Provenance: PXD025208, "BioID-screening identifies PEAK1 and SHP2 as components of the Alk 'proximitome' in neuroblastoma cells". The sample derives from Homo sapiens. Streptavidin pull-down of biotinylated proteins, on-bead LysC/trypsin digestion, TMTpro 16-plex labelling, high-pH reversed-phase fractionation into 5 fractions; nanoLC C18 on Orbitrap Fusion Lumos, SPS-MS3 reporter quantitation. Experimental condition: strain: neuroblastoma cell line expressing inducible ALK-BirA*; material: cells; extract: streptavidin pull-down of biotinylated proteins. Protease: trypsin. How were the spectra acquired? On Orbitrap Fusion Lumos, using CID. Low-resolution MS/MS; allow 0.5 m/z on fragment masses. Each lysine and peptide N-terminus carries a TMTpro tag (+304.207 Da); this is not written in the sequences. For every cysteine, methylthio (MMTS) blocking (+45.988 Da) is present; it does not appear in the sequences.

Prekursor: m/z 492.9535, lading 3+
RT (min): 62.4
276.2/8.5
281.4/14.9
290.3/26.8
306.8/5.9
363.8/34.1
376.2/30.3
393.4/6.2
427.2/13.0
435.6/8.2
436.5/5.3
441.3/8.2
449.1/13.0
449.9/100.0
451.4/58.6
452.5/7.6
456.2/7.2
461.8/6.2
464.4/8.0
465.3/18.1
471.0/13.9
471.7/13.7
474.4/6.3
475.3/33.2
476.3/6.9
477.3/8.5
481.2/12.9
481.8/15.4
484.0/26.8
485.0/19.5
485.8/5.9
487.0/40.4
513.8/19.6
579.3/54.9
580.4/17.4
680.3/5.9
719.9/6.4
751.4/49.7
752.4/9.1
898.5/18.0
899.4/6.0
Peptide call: NFNAFQK
Confidence: confident
Competing matches: nothing close
Mods: only the fixed ones; Chemical formula: C56[13C]14H107N13[15N]4O17; Theoretical neutral mass: 1475.8382 Da; Matched intensity: 63%; Backbone bonds with an ion: 5 of 6; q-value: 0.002; Protein match: Ubiquitin carboxyl-terminal hydrolase 36 (USP36, Q9P275); Location: 1094-1100; Stretches of unproven order: N1-F2
Interpreted peaks: y1 451.4, y2 579.3, y2^2 290.3, y3^2 363.8, y5^2 456.2, b3 680.3, b4 751.4, b4^2 376.2, b5 898.5, b5^2 449.9, b6^2 513.8, prec-18^3 487.0, y1+i 452.5, y2+i 580.4, b4+i 752.4, b5+i 899.4